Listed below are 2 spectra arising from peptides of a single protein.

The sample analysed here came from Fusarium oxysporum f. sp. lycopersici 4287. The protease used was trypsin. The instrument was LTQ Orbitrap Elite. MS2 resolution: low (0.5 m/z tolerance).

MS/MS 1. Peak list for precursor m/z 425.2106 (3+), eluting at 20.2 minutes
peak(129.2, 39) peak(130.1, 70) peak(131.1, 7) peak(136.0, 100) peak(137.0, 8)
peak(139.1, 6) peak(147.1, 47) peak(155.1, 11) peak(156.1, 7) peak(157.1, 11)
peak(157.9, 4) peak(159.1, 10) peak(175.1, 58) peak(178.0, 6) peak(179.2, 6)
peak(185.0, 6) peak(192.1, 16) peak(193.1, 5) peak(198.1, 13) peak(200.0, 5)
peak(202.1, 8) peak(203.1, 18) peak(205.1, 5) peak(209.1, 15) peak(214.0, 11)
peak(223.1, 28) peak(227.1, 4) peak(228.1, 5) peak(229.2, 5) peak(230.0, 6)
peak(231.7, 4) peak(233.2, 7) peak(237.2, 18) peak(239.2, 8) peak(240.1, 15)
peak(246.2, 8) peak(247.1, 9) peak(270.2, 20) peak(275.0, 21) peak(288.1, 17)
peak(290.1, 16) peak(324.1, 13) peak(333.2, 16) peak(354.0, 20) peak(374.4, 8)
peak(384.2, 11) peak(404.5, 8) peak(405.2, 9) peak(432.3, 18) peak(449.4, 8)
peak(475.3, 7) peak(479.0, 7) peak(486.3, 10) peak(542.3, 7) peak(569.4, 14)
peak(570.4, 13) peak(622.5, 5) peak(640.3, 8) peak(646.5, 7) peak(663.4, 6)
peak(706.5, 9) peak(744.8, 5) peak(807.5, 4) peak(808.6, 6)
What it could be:
1. DSYTTHHVSVK, 0.99
Identified fragments: y1 147.1; y2 246.2; y3 333.2; y4 432.3; y5 569.4; y6 706.5; y6 2+ 354.0; y7 807.5; y7 2+ 404.5; b2 203.1; y1-H2O 129.2; y1-NH3 130.1; y2-NH3 229.2; b2-H2O 185.0; a2 175.1; imm Y 136.0

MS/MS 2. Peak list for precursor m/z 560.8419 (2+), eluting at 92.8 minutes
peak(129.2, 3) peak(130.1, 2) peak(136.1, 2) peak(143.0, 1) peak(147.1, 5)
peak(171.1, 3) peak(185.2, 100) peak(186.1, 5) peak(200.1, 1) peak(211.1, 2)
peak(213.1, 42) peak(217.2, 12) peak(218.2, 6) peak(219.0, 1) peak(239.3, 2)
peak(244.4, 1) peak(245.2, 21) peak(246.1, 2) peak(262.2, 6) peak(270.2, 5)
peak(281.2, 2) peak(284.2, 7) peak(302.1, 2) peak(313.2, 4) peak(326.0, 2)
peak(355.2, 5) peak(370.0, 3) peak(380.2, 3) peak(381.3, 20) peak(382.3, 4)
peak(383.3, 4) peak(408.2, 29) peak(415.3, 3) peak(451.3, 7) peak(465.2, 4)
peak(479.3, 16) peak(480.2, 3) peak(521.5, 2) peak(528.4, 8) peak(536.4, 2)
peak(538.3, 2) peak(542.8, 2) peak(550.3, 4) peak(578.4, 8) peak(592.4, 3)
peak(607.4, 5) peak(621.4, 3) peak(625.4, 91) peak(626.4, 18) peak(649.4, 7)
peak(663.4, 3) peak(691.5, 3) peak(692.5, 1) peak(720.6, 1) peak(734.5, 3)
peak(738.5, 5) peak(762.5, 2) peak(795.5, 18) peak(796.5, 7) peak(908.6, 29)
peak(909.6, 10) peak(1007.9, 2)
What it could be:
1. LVLGIPFYAK, 0.99
Identified fragments: y1 147.1; y2 218.2; y3 381.3; y4 528.4; y5 625.4; y5 2+ 313.2; y6 738.5; y7 795.5; y8 908.6; b2 213.1; b4 383.3; y1-H2O 129.2; y5-H2O 607.4; a2 185.2; y3 iso1 382.3; y5 iso1 626.4; y7 iso1 796.5; y8 iso1 909.6

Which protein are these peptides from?
chitinase (FOXG_10748, A0A0J9VHJ3).

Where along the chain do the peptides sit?
DSYTTHHVSVK (211-221), LVLGIPFYAK (240-249).

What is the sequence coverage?
21 of the 432 residues, or 5%.